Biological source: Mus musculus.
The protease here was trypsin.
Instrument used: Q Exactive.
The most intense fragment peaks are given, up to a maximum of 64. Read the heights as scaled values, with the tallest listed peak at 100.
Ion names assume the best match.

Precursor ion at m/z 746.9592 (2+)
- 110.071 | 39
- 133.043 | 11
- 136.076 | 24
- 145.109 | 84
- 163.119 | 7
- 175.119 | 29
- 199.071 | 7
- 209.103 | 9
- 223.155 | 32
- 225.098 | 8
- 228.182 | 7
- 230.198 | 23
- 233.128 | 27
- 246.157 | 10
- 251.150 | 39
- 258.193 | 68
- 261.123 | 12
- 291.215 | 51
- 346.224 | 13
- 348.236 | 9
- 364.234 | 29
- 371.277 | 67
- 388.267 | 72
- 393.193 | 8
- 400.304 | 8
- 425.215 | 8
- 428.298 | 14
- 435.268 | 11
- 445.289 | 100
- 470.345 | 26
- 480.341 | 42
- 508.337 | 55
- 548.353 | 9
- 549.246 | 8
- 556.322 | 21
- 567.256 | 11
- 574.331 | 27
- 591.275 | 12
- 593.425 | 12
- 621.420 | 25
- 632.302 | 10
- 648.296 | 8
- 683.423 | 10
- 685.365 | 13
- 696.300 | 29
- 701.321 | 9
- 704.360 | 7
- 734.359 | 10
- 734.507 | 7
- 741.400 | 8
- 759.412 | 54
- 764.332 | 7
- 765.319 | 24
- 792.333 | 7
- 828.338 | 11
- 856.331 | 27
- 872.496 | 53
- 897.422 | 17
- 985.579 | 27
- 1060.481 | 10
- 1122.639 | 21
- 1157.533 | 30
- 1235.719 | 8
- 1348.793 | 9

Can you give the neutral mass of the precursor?
1491.904 Da [(m/z − 1.00728) × 2].

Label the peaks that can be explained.
291.215 y1 +K(itraq4) | 388.267 y2 +P | 445.289 y3 +G | 574.331 y4 +E | 759.412 y6 +GQ | 872.496 y7 +L | 985.579 y8 +L | 1122.639 y9 +H | 1235.719 y10 +L | 258.193 b1 +(itraq4)-I | 371.277 b2 +L | 508.337 b3 +H | 621.420 b4 +L | 734.507 b5 +L | 556.322 y4-H2O | 685.365 y5-NH3 | 741.400 y6-H2O | 230.198 a1 | 480.341 a3 | 593.425 a4 | 223.155 internal-LH-CO | 251.150 internal-LH | 364.234 internal-LHL | 110.071 imm. H | 145.109 cleaved tag

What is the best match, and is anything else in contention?
(itraq4)-ILHLLGQEGPK(itraq4)
P(correct): 99%

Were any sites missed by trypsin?
It has none.